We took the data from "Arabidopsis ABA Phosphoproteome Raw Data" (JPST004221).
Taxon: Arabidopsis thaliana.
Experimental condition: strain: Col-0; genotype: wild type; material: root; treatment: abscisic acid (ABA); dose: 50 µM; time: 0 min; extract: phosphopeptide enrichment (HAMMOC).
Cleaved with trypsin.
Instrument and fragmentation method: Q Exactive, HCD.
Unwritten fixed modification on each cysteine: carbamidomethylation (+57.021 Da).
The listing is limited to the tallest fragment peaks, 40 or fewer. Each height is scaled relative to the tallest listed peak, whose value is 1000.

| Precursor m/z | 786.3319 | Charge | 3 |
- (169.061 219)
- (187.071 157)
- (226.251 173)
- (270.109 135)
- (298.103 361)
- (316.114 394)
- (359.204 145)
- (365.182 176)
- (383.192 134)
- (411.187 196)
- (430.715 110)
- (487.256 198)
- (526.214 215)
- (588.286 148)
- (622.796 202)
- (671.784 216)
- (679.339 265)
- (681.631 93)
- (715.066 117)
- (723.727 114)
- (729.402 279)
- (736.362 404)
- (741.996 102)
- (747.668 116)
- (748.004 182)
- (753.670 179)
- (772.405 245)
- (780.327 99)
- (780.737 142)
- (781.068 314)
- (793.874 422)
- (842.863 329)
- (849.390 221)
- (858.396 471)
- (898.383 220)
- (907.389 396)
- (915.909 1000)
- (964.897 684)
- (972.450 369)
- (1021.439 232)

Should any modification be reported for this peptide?
Yes. To be listed: phosphorylation on S10.

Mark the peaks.
169.061 (b2-H2O); 187.071 (b2); 298.103 (b3-H2O); 316.114 (b3); 359.204 (y3); 411.187 (b4-H2O); 430.715 (y7++); 487.256 (y8++); 526.214 (b5-H2O); 588.286 (y10++); 622.796 (y11-H3PO4++); 671.784 (y11++); 679.339 (y12-H3PO4++); 736.362 (y13-H3PO4++); 753.670 (precursor-H3PO4+++); 780.327 (precursor-H2O+++); 793.874 (y14-H3PO4++); 842.863 (y14++); 858.396 (y15-H3PO4++); 898.383 (y15-H2O++); 907.389 (y15++); 915.909 (y16-H3PO4++); 964.897 (y16++); 972.450 (y17-H3PO4++); 1021.439 (y17++)

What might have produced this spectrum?
EGELDEDNLS(+79.97)SDLSEREPSR (0.90); else EGELDEDNLSS(+79.97)DLSEREPSR (0.05)
The doubt is over which residue is modified.

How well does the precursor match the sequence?
The calculated m/z is 786.3307, so the error is +1.5 ppm.

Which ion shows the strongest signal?
The signal at m/z 915.909 is annotated y16-H3PO4++: the last 16 residues (DEDNLSSDLSEREPSR), charge 2+ after loss of phosphoric acid.

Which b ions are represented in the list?
b2 and b3.

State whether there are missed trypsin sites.
Missed cleavages: 1; C-terminal to R16.